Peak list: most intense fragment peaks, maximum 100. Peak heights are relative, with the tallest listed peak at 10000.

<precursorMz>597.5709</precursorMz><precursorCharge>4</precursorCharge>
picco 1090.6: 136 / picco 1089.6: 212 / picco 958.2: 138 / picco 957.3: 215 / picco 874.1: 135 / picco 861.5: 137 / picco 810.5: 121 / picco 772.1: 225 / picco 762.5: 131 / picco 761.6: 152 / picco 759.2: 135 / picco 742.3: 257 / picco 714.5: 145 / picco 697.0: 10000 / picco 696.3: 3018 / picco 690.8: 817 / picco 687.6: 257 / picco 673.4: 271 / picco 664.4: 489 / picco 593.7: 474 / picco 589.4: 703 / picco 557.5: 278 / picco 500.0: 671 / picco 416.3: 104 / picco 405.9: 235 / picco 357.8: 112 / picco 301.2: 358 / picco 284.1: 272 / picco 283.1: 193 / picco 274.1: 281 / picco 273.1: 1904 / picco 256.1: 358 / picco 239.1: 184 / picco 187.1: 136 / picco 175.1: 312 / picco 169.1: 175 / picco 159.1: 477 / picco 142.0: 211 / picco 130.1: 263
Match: NWPSRPYLFLDSTHKELKR
ID confidence: 99%
Modifications: none
Formula: C110H167N31O29
Monoisotopic mass: 2386.2546 Da
Explained intensity: 24%
Bonds covered: 7 of 18
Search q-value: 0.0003
Taxon: Mus musculus
Measured neutral mass: 2386.254 Da
Stretches of unproven order: N1-W2, P3-L8, F9-L10, S12-T13, K15-K18
Assignments: 159.1 is W immonium, 175.1 is y1, 273.1 is a2 or y4(2+), 284.1 is b2-NH3, 301.2 is b2, 405.9 is y6(2+), 500.0 is y8(2+), 557.5 is y9(2+), 673.4 is y5, 687.6 is y11(2+), 690.8 is y17-H2O(3+) or y17-NH3(3+)

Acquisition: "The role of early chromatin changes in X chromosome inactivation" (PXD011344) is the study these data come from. Organism of origin: Mus musculus. Sample details: strain: TX1072 female embryonic stem cell line or derived clone; material: embryonic stem cell nuclear extract; extract: anti-FLAG immunoprecipitation, on-bead digest. Digestion of the proteins employed trypsin. Spectra were recorded on Orbitrap Fusion using HCD fragmentation. The fragment scans are low resolution (about ±0.5 m/z).